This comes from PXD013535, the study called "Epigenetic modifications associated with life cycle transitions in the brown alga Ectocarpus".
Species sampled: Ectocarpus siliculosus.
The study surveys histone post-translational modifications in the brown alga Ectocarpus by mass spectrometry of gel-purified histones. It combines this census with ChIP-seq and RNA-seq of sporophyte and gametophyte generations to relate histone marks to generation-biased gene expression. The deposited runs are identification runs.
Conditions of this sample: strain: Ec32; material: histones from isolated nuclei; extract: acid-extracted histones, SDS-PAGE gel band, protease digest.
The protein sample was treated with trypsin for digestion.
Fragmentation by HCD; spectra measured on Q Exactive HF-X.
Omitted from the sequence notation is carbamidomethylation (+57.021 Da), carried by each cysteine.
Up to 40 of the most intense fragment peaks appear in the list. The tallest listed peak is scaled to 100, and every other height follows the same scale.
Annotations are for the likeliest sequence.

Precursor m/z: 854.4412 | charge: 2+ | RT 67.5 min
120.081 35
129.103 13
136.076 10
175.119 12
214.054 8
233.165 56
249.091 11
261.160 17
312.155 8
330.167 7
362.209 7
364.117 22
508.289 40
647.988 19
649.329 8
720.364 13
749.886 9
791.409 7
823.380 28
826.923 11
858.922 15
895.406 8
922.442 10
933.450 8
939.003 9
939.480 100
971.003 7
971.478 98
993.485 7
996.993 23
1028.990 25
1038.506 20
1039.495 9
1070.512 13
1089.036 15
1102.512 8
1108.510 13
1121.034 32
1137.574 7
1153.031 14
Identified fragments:
y11	1038.506
y12	1137.574
b3	330.167
y1-H2O	129.103
b3-H2O	312.155
imm(Y)	136.076
What it could be:
#1 ESIIQVGCGVVGGAYAK 60%
Measured neutral mass: 1706.868 Da